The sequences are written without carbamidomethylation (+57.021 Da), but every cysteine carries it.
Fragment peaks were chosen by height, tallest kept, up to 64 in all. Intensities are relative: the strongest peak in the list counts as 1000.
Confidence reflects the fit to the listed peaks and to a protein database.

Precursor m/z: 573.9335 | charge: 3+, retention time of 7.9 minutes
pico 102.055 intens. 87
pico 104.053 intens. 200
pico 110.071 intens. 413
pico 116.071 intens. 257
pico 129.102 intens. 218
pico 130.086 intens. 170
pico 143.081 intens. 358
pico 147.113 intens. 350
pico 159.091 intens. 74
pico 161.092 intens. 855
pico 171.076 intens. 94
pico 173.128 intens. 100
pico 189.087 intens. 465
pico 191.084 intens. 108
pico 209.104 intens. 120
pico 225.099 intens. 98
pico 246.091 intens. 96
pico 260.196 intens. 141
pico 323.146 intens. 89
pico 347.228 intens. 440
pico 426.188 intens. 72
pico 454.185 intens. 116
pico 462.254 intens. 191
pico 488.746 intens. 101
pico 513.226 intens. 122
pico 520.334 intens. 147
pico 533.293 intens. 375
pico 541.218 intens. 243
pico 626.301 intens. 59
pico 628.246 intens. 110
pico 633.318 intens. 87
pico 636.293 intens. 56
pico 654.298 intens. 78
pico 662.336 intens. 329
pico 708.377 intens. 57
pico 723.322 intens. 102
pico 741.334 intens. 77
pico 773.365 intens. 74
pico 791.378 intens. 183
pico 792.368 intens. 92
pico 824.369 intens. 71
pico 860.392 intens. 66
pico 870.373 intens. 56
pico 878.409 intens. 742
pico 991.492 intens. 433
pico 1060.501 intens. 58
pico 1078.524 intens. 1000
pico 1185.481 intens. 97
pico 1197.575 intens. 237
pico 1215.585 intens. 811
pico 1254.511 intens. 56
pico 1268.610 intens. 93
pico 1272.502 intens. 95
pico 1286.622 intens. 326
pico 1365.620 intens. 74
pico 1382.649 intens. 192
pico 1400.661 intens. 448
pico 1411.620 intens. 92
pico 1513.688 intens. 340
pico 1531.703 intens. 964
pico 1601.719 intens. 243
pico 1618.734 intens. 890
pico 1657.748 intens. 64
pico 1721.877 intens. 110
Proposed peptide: TSMNAHSLSEEADSLK
Confidence: very strong
Calculated mass: 1718.7781 Da | Mass error: +0.3 ppm | Matched intensity: 80% | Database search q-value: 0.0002 | Order taken from the database: none
Fragment matches: 1078.524 (y10+), 1531.703 (y14+), 1618.734 (y15+), 161.092 (a2+), 1215.585 (y11+), 878.409 (y8+), 189.087 (b2+), 1400.661 (y13+), 347.228 (y3+), 991.492 (y9+), 110.071 (imm H), 533.293 (y5+), 147.113 (y1+), 1513.688 (y14-H2O+), 662.336 (y6+), 1286.622 (y12+), 1601.719 (y15-NH3+), 1197.575 (y11-H2O+), 129.102 (y1-H2O+), 104.053 (imm M), 1382.649 (y13-H2O+), 462.254 (y4+), 791.378 (y7+), 130.086 (y1-NH3+), 260.196 (y2+), 209.104 (internal AH), 454.185 (internal MNAH), 225.099 (internal HS), 246.091 (internal MN), 171.076 (b2-H2O+), 1268.610 (y12-H2O+), 323.146 (internal NAH), 102.055 (imm E), 773.365 (y7-H2O+), 824.369 (b8-H2O+), 860.392 (y8-H2O+)

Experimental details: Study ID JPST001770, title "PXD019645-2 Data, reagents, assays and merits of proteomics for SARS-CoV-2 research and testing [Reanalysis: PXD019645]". Digest: trypsin. Run on Orbitrap Fusion Lumos.